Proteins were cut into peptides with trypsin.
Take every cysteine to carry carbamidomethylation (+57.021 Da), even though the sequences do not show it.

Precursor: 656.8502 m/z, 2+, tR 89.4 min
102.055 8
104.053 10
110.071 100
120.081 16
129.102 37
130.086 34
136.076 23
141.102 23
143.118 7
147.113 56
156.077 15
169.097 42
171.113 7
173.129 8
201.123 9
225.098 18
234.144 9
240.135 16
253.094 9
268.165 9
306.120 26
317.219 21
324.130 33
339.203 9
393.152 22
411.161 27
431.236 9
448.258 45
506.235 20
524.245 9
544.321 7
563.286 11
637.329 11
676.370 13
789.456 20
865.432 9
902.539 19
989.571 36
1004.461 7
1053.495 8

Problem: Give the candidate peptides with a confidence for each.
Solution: ADHSILLDMGIK
Estimated confidence: 0.99
Could also be: none

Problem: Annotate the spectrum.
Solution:
Imm-H	110.071
y1	147.113
y4	448.258
y1-18	129.102
y9	989.571
y1-17	130.086
b3	324.130
b4	411.161
b3-18	306.120
b4-18	393.152
y3	317.219
b5-18	506.235
y7	789.456
y8	902.539
int HS	225.098
y6	676.370
y5	563.286
b6	637.329
Imm-M	104.053
b8	865.432
b5	524.245
y4-17	431.236
int DH	253.094
int SI	201.123
b10	1053.495
int SI-28	173.129
int GI-28	143.118
int GI	171.113

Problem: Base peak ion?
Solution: m/z 110.071: Imm-H, the immonium ion of histidine.

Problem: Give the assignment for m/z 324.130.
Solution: The identity of the m/z 324.130 peak is b3: the first 3 residues (ADH), charge 1+.